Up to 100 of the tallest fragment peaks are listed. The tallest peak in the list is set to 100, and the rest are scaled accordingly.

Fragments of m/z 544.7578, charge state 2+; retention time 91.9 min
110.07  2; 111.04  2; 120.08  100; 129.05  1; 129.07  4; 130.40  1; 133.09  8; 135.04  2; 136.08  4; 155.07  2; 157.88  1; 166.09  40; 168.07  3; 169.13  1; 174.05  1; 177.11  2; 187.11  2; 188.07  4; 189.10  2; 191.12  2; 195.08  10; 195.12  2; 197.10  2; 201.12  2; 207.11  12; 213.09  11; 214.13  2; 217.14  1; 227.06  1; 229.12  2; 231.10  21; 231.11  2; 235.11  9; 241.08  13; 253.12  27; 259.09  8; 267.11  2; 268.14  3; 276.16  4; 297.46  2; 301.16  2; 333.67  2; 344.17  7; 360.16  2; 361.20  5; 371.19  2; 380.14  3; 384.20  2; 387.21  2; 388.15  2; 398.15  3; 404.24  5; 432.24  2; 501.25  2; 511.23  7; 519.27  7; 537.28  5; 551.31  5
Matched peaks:
166.09 y1
253.12 y2
267.11 b2
398.15 b3
511.23 b4
235.11 y2-H2O
380.14 b3-H2O
201.12 int(LD-CO)
229.12 int(LD)
110.07 immonium H
120.08 immonium F
Best hit: HEMIPLDSF, probability 95%
Modified residues: none; Precursor mass error: +0.2 ppm; Backbone bonds with an ion: 5 of 8; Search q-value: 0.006; Source protein: Probable E3 ubiquitin-protein ligase HERC1 (HERC1, Q15751); Protein's organism: Homo sapiens

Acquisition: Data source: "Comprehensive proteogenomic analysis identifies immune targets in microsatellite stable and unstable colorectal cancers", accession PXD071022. The biological source of the sample is Homo sapiens. Prep note: protease digestion skipped. Which instrument? Orbitrap Ascend.